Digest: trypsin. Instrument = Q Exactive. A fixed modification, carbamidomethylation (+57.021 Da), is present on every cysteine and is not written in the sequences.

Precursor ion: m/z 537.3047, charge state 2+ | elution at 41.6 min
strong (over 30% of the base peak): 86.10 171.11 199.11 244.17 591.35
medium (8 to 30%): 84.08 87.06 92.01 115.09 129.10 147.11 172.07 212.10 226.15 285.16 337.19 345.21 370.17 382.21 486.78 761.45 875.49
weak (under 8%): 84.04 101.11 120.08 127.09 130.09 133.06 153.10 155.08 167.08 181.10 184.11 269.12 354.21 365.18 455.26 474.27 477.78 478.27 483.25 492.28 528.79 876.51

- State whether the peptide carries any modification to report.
  Nope.

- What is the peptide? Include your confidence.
  TPNGIVFTPK 99%

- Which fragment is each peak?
  84.08 imm(K-NH3); 86.10 imm(L/I); 87.06 imm(N); 101.11 imm(K); 120.08 imm(F); 129.10 y1-H2O; 130.09 y1-NH3; 147.11 y1; 171.11 a2; 172.07 internal NG; 181.10 b2-H2O; 184.11 internal PN-CO; 199.11 b2; 212.10 internal PN; 226.15 y2-H2O; 244.17 y2; 269.12 internal PNG; 285.16 a3; 345.21 y3; 370.17 b4; 382.21 internal PNGI; 455.26 a5; 474.27 y4-H2O; 477.78 y9-H2O 2+; 478.27 y9-NH3 2+; 483.25 b5; 486.78 y9 2+; 492.28 y4; 528.79 precursor-NH3 2+; 591.35 y5; 761.45 y7; 875.49 y8

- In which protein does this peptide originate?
  Mitochondrial outer membrane protein porin (PANT1444_LOCUS14266, A0A7S0HNL0), residues 55 to 64.